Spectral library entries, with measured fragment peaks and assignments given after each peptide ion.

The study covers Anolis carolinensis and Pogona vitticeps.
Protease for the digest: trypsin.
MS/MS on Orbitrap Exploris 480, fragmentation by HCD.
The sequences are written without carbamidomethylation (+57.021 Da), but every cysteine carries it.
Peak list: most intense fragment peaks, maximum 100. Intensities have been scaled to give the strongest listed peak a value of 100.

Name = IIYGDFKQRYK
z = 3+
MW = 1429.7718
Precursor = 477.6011
|mass|RelativeIntensity|annotation|
|---:|---:|---:|
|602.811|100|y9++|
|199.182|51|a2|
|136.076|44|imm. Y|
|521.280|36|y8++|
|594.336|35|y4|
|435.254|27|y6++|
|129.103|26|y1-H2O|
|659.353|25|y10++|
|1041.551|24|y8|
|549.263|23||
|500.734|17||
|336.121|16|int. YGD|
|722.434|15|y5|
|869.507|13|y6|
|538.764|13||
|173.129|12||
|548.764|11||
|120.081|10|imm. F|
|227.177|10|b2|
|492.767|9|y7++|
|249.161|9||
|127.087|9||
|466.278|8|y3|
|175.120|8||
|593.805|8|y9-H2O++|
|448.226|7||
|500.235|7||
|221.094|7|int. YG|
|895.450|6||
|193.098|6|int. YG-CO|
|984.532|6|y7|
|201.124|6||
|110.072|6||
|452.209|5||
|657.330|5||
|435.185|5||
|856.428|5||
|606.305|5||
|656.325|4||
|512.771|4|y8-NH3++|
|426.744|4|y6-NH3++|
|499.735|4||
|455.196|4||
|147.114|4|y1|
|130.087|4|y1-NH3|
|457.232|4||
|540.754|4||
|226.108|4||
|741.401|4||
|541.249|4||
|334.493|4||
|322.139|4||
|366.846|4||
|310.176|4|y2|
|530.255|4||
|723.426|4||
|366.510|4||
|1204.621|3|y9|
|798.424|3||
|577.309|3|y4-NH3|
|443.197|3||
|492.229|3||
|767.348|3||
|361.719|3|y5++|
|451.707|3||
|1045.738|3||
|133.831|3||
|175.176|2||
|120.617|2||
//
P(correct): 0.99

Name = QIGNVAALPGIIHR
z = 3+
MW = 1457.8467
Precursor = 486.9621
|mass|RelativeIntensity|annotation|
|---:|---:|---:|
|692.422|100|y6|
|346.715|48|y6++|
|595.369|24|y5|
|175.120|13|y1|
|495.259|13|b5-NH3|
|226.116|13||
|214.156|12|a2|
|636.353|12|b7-H2O|
|637.344|11||
|425.265|11|y3|
|155.082|11|int. PG|
|226.085|9||
|566.300|9|b6-NH3|
|172.072|9|int. GN|
|694.420|7||
|750.415|7|b8-NH3|
|805.499|6|y7|
|583.319|6|b6|
|197.128|6||
|512.285|6|b5|
|518.308|6|int. PGIIH|
|268.166|6|int. LPG|
|242.154|5|b2|
|494.275|5|b5-H2O|
|876.555|5|y8|
|538.353|5|y4|
|413.209|5|b4|
|243.149|4||
|131.681|4||
|363.539|4||
//
P(correct): 0.90

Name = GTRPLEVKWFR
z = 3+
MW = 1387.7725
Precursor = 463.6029
|mass|RelativeIntensity|annotation|
|---:|---:|---:|
|654.358|100|b6|
|508.266|88|y3|
|129.103|84||
|226.101|51||
|636.365|51|y4|
|322.185|48|y2|
|525.316|44|b5|
|1190.782|28||
|619.824|27||
|434.686|27||
|128.900|26||
|1010.754|26||
|189.565|26||
|935.570|26||
|133.920|26||
|161.541|24||
//
P(correct): 0.99

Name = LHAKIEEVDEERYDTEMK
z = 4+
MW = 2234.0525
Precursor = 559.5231
|mass|RelativeIntensity|annotation|
|---:|---:|---:|
|129.103|100|y1-H2O|
|815.384|81||
|704.023|77||
|814.385|70||
|528.269|70||
|528.020|60||
|173.093|55||
|703.694|52||
|531.503|43|y17++++ isotope|
|278.155|42|y2|
|708.325|41||
|251.152|40|b2|
|813.384|40||
|147.113|39|y1|
|531.750|36|y17++++ 2nd isotope|
|145.098|36||
|110.072|34|imm. H|
|498.261|31||
|130.087|30|y1-NH3|
|946.425|29||
|483.267|28||
|408.198|28||
|666.009|27||
|893.910|26|y14++ isotope|
|658.278|24|y10++|
|136.076|24|imm. Y|
|618.304|23||
|708.672|22||
|555.280|22||
|670.853|21||
|531.251|20|y17++++|
|407.697|19||
|612.308|19||
|746.380|19||
|568.315|19||
|497.923|18||
|407.194|17|y3|
|697.855|17||
|625.832|17||
|836.860|17|y13++|
|532.262|17||
|893.404|17|y14++|
|129.067|16||
|234.126|16||
|175.120|16||
|894.436|15||
|554.264|15||
|516.239|15||
|553.264|15||
|127.087|15||
|447.747|15||
|209.104|15||
|689.858|15||
|200.140|15||
|166.062|15||
|473.718|14||
|662.650|14||
|671.000|14||
|527.253|14||
|226.088|13||
|1031.467|12||
|861.472|12||
|226.118|12||
|923.425|12||
|226.156|12||
|979.967|12||
|915.459|12||
|965.522|11||
|223.156|11|a2|
|621.312|11||
|536.245|11|y8++|
|536.747|11|y8++ isotope|
|837.852|11||
|322.186|10|b3|
|707.815|10|y11++|
|772.340|10|y12++|
|394.693|10||
|555.522|10||
|1038.422|10||
|697.356|10||
|718.355|10||
|601.271|10||
|357.141|9||
|727.389|9||
|295.656|9||
|877.926|9||
|171.076|9||
|859.399|9||
|789.373|9||
|576.946|9||
|922.927|9||
|309.655|8||
|450.282|8|b4|
|544.283|8||
|647.315|8|b11++|
|679.318|8||
|650.324|8||
|313.225|8||
|716.339|8||
|508.254|8||
//
P(correct): 0.99